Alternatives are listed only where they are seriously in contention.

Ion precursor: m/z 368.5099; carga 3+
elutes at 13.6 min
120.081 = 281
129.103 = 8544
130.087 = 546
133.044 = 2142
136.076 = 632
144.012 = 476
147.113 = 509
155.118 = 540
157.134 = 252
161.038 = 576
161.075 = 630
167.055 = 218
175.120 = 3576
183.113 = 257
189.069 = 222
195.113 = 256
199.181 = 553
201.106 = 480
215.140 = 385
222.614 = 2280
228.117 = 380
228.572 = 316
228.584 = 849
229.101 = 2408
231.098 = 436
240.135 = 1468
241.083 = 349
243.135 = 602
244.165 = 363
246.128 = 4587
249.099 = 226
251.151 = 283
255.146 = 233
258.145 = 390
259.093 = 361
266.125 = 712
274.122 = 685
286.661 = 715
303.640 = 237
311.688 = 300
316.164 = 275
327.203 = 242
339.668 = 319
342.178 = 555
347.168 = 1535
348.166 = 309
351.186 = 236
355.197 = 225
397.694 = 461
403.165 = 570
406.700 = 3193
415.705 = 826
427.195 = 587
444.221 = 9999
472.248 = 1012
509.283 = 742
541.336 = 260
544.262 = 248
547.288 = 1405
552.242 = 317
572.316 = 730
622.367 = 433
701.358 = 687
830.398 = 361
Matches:
1. C[Carbamidomethyl]LEEKPGDR 99%
Mods: carbamidomethylation on C1 | Elemental formula: C44H74N14O17S | Precursor mass error: +0.1 ppm | Share of listed intensity explained: 59% | Organism: Homo sapiens | Observed mass: 1102.508 Da | Peptide ends: one end was not made by the enzyme
Identified fragments: 175.120 -> y1, 347.168 -> y3, 444.221 -> y4, 222.614 -> y4²⁺, 572.316 -> y5, 286.661 -> y5²⁺, 701.358 -> y6, 351.186 -> y6²⁺, 830.398 -> y7, 415.705 -> y7²⁺, 472.248 -> y8²⁺, 274.122 -> b2, 403.165 -> b3, 427.195 -> y4-NH3, 342.178 -> y6-H2O²⁺, 406.700 -> y7-H2O²⁺, 133.044 -> a1, 246.128 -> a2, 215.140 -> internal-LE-CO, 231.098 -> internal-EE-CO, 240.135 -> internal-EK-H2O, 241.083 -> internal-EE-H2O, 243.135 -> internal-LE, 258.145 -> internal-EK, 259.093 -> internal-EE, 355.197 -> internal-EKP

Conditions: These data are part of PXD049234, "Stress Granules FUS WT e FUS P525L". The biological source of the sample is Homo sapiens. Sample conditions: material: stress granule immunoprecipitate; genotype: FUS wild type; treatment: anti-GFP pull-down (GFP-G3BP1); stress: sodium arsenite 0.5 mM. Protein digestion was performed with trypsin. Mass spectrometer Orbitrap Exploris 480, fragmentation HCD.